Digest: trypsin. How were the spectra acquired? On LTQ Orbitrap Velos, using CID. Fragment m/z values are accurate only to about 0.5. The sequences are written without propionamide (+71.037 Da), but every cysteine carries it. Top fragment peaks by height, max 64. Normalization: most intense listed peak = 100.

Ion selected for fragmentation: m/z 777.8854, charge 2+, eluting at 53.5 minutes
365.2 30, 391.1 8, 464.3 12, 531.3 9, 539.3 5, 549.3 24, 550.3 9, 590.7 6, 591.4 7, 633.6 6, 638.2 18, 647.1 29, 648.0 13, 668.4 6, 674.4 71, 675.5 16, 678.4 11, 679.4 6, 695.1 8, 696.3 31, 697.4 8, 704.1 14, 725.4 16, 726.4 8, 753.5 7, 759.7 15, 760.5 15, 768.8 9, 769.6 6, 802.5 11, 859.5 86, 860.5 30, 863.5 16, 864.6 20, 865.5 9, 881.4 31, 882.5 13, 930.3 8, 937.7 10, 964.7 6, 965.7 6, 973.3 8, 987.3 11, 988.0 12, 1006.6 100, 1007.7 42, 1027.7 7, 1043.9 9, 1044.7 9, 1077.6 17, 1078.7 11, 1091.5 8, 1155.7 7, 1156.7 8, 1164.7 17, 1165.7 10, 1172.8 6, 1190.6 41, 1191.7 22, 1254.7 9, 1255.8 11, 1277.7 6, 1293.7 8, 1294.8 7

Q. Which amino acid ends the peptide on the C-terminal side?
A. Lysine, symbol K.

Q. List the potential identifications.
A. FDQSAFGQPIVSMK
Conf.: secure

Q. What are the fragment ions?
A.
mz,ion
365.2,y3
464.3,y4
674.4,y6
802.5,y7
859.5,y8
1006.6,y9
1077.6,y10
539.3,y10^2
1164.7,y11
647.1,y12^2
391.1,b3
549.3,b5
696.3,b6
753.5,b7
881.4,b8
1091.5,b10
1190.6,b11
1277.7,b12
531.3,b5-H2O
678.4,b6-H2O
1172.8,b11-H2O
668.4,a6
725.4,a7
768.8,parent-H2O^2
550.3,b5 isotope
675.5,y6 isotope
697.4,b6 isotope
860.5,y8 isotope
882.5,b8 isotope
1007.7,y9 isotope
1078.7,y10 isotope
1165.7,y11 isotope
1191.7,b11 isotope